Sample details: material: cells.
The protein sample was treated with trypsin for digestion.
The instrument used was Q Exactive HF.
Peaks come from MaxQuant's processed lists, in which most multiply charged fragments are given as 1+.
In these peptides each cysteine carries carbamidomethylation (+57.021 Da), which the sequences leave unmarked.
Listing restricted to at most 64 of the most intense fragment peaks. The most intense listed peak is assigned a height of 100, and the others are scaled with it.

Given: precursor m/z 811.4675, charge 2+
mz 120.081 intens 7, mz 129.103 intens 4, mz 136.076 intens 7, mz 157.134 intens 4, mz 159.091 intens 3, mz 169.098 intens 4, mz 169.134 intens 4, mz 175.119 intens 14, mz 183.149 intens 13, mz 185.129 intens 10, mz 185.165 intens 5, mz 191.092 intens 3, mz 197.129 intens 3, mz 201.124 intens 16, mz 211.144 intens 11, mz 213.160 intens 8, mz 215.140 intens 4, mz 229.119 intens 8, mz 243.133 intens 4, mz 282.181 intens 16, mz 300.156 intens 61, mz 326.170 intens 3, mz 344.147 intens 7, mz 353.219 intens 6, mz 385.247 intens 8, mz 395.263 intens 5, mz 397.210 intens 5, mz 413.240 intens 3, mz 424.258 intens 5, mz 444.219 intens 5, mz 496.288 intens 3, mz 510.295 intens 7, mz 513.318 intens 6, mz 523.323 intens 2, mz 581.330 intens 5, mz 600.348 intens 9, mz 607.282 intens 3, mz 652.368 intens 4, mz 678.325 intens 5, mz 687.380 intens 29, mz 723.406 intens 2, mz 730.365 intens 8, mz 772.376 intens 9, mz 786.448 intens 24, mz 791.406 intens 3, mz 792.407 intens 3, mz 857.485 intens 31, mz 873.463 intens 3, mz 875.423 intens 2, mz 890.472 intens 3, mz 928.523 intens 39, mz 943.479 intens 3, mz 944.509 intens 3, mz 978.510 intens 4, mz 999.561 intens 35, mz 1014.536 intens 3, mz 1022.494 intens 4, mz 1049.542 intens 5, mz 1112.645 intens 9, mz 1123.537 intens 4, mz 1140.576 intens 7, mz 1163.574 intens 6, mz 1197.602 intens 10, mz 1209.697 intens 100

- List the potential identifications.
  LADLPLAAAVSSPLQR
P(correct): 99%

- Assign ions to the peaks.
  1209.697 y12, 300.156 b3, 928.523 y9, 999.561 y10, 857.485 y8, 687.380 y6, 786.448 y7, 282.181 int. PLA, 201.124 int. DL-CO, 175.119 y1, 183.149 int. LP-CO, 211.144 int. LP, 185.129 b2, 600.348 y5, 1112.645 y11, 385.247 a4, 229.119 int. DL, 510.295 b5, 513.318 y4, 353.219 int. PLAA, 424.258 int. PLAAA, 397.210 int. ADLP, 395.263 int. LPLA, 157.134 a2, 326.170 int. DLP, 496.288 y4-NH3, 413.240 b4, 523.323 int. PLAAAV

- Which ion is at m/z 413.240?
  At m/z 413.240 the ion is b4, which denotes the first 4 residues (LADL), charge 1+.

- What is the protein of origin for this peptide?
  Phosphoserine phosphatase 1 (pspA7, A0ABY3ZAD1), residues 44 to 59.